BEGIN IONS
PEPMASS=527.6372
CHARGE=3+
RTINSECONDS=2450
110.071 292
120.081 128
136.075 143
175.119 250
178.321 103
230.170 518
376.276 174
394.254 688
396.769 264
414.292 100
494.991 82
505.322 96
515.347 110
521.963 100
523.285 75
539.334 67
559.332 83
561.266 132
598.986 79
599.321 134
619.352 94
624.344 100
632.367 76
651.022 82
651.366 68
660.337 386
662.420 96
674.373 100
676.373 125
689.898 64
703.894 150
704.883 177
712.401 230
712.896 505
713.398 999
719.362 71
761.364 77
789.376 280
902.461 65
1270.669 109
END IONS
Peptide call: (tmt)-NC(cam)GVELFK(tmt)R
Est. probability: 99%
Modifications: a TMT 6/10/11-plex tag on the N-terminus, carbamidomethylation on C2 and a TMT 6/10/11-plex tag on K8
Chemical formula: C64[13C]8H119N17[15N]2O18S
Cleavages seen: 7 of 8
Protein's organism: Homo sapiens
Stretches of unproven order: F7-K8
Peak identities: intact tag = 230.170, b4 = 660.337, b5 = 789.376, y4²⁺ = 396.769, y1 = 175.119, b8²⁺ = 703.894, b3 = 561.266, immonium F = 120.081, y2-NH3 = 515.347, parent-NH3³⁺ = 521.963, y3-NH3 = 662.420, y8²⁺ = 619.352, y7²⁺ = 539.334, b6 = 902.461

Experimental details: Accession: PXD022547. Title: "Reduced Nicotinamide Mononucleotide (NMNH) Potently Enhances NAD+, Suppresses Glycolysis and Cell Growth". The sample originates from Homo sapiens. Proteins were digested with trypsin. The instrument in this experiment was Orbitrap Fusion Lumos; ions were fragmented by HCD.